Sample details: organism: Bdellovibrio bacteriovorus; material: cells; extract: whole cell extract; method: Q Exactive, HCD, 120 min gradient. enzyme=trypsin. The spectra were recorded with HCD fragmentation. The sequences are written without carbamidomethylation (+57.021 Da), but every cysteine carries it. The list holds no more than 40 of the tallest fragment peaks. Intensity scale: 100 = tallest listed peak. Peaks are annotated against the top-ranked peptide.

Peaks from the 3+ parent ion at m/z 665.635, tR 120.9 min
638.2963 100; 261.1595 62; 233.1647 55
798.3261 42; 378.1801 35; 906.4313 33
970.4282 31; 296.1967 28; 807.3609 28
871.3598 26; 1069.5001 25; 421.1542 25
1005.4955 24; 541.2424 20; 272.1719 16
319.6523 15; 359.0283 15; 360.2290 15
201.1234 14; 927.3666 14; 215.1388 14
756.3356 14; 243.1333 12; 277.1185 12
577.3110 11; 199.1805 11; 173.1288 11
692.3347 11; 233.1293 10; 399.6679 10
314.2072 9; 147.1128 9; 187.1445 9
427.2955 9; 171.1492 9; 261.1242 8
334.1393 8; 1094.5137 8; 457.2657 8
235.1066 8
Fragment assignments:
y1 +K	147.1128
y3 +CA	378.1801
y4 +Y	541.2424
y5 +P	638.2963
y5(2+)	319.6523
y6 +C	798.3261
y6(2+)	399.6679
y7 +E	927.3666
b2 +VT	201.1234
b3 +I	314.2072
b4 +I	427.2955
b3-18	296.1967
a2	173.1288
internal CPY	421.1542
internal TIIE	457.2657
Peptide matches:
* VTIIEYSDFECPYCAK | 0.99
Calculated mass: 1993.8802 Da
Intensity explained: 42%
Cleavages seen: 9 of 15
Probable co-eluting peptide: FLVVDDFATM[Oxidation]R (2+, m/z 665.33): b2 261.1595, b3 360.2290, y6 756.3356, y7 871.3598, y8 970.4282, y9 1069.5001